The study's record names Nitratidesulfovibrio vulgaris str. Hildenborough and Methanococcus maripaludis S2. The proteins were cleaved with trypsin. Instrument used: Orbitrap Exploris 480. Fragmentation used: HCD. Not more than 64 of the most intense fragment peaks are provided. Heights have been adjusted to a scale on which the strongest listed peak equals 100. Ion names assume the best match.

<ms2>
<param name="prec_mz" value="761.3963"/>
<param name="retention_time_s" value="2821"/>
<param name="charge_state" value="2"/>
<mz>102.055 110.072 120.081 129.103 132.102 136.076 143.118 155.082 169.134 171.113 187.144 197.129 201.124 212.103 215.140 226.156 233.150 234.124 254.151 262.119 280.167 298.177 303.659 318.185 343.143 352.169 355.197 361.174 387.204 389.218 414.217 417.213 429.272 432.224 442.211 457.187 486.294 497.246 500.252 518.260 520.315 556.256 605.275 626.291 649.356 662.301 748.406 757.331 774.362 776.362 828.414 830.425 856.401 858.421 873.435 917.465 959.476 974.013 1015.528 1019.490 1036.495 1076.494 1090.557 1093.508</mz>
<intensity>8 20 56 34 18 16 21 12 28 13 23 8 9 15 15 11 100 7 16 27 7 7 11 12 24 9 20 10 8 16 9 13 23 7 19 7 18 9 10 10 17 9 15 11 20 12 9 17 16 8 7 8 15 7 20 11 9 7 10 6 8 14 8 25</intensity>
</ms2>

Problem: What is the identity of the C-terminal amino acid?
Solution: Leucine or isoleucine, i.e. L/I.

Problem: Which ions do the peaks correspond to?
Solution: 132.102: y(1) +I, 233.150: y(2) +T, 429.272: y(4) +PV, 486.294: y(5) +G, 649.356: y(6) +Y, 1090.557: y(10), 171.113: b(2) +GI, 318.185: b(3) +F, 432.224: b(4) +N, 774.362: b(7) +PNM, 873.435: b(8) +V, 1036.495: b(9) +Y, 1093.508: b(10) +G, 215.140: y(2)-H2O, 414.217: b(4)-H2O, 626.291: b(6)-NH3, 757.331: b(7)-NH3, 856.401: b(8)-NH3, 1076.494: b(10)-NH3, 143.118: a(2), 155.082: internal-GP, 169.134: internal-PV-CO, 197.129: internal-PV, 201.124: internal-VT, 212.103: internal-NP, 234.124: internal-FN-CO, 254.151: internal-GPV, 262.119: internal-FN, 280.167: internal-PVT-H2O, 298.177: internal-PVT, 343.143: internal-PNM, 355.197: internal-GPVT, 417.213: internal-VYGP, 442.211: internal-PNMV, 457.187: internal-NPNM, 605.275: internal-PNMVY, 662.301: internal-PNMVYG, 120.081: immonium F, 136.076: immonium Y

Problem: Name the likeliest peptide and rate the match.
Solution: GIFNPNMVYGPVTI (99%)

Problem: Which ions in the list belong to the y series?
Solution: y1, y2, y4, y5, y6 and y10.